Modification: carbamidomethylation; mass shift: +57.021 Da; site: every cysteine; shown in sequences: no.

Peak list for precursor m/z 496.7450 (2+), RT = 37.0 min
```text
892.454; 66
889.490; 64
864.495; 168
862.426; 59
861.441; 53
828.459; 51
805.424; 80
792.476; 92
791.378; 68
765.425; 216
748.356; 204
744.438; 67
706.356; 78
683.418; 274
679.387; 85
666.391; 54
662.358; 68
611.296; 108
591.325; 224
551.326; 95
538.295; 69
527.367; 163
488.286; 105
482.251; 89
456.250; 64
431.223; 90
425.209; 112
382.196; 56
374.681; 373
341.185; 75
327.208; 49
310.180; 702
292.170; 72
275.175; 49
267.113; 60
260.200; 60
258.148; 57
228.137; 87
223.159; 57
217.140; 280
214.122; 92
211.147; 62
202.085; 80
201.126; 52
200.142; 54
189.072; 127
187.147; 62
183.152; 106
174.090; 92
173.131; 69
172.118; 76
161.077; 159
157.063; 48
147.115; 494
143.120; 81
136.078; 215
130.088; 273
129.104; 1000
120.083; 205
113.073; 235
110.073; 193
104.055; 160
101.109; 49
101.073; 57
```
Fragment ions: 101.11 Imm-K, 104.06 Imm-M, 110.07 Imm-H, 120.08 Imm-F, 129.10 y1-H2O+, 130.09 y1-NH3+, 147.12 y1+, 217.14 a2+, 374.68 y6++, 382.20 b3+, 431.22 y7++, 482.25 y4+, 611.30 y5+, 748.36 y6+, 861.44 y7+
Match: MLHEMGFK [99%]
Error: +13.6 ppm
Explained intensity: 41%
From protein: 6-phospho-beta-glucosidase (RAK27_03110, A0AAW9K2G9)
Protein's organism: Carnobacterium maltaromaticum
Neutral mass: 991.475 Da
Probably co-isolated: KVNLIDYK, charge 2, m/z 496.80; its peaks: 310.18 y2+, 425.21 y3+, 538.30 y4+, 683.42 b6+, 765.43 y6+, 864.50 y7+

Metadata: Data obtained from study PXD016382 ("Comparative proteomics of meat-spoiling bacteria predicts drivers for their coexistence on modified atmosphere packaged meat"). Sample conditions: material: bacterial cells; medium: meat simulation medium; time: exponential growth phase. Proteins were digested with trypsin. The peptide ions were fragmented by HCD; the mass spectrometer was Q Exactive HF-X.